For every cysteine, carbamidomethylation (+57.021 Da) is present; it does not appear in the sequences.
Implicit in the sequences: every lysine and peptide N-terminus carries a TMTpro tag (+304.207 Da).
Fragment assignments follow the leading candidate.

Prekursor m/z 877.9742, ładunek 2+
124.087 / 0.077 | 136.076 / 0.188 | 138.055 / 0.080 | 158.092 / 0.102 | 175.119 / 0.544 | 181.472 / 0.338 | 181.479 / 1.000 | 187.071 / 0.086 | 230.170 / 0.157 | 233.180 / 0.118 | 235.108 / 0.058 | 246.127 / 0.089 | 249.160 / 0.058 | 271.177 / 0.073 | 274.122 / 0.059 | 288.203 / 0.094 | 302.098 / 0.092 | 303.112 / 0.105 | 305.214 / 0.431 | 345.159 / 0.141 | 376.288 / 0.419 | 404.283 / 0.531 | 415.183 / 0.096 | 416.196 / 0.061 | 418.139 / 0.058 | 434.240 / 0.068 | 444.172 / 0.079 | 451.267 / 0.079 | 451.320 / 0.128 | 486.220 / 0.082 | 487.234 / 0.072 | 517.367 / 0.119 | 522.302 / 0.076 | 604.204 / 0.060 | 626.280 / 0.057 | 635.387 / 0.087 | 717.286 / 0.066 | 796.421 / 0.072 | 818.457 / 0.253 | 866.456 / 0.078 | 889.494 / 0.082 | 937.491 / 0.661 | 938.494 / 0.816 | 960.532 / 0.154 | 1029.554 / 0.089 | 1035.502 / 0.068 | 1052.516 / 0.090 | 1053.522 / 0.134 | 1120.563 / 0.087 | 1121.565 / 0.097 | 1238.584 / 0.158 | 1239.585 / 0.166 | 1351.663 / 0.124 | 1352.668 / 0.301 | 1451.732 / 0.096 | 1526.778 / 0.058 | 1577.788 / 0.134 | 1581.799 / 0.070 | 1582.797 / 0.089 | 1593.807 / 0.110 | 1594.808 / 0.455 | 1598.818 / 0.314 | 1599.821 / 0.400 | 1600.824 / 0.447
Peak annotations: y1 +R (175.119), y2 +I (288.203), y3 +Y (451.267), y4 +A (522.302), y5 +I (635.387), y7 +AC (866.456), y8 +A (937.491), y9 +D (1052.516), y11 +GE (1238.584), y12 +I (1351.663), b1 +V (404.283), b2 +I (517.367), b5 +GED (818.457), b6 +A (889.494), b7 +A (960.532), b8 +C (1120.563), y1-NH3 (158.092), y2-NH3 (271.177), y3-NH3 (434.240), y9-NH3 (1035.502), a1 (376.288), int(GED) (302.098), int(AAC) (303.112), int(ACI) (345.159), int(IGED) (415.183), int(AACI) (416.196), int(DAAC) (418.139), Y immonium (136.076), intact tag (305.214), b8 isotope (1121.565), y11 isotope (1239.585)
Likeliest peptide: VIGEDAACIAYIR
Confidence: 0.99
Other contenders: nothing close
Formula: C71[13C]7H128N18[15N]2O23S
Calculated monoisotopic mass: 1753.9357 Da
Precursor error: -1.1 ppm
Explained intensity: 46%
Backbone bonds with an ion: 11 of 12
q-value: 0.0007
Observed mass: 1753.934 Da

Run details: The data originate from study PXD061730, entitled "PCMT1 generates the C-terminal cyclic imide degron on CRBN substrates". Species in the dataset: Homo sapiens and Mus musculus. The peptides result from digestion with trypsin. MS/MS on Orbitrap Eclipse, fragmentation by HCD.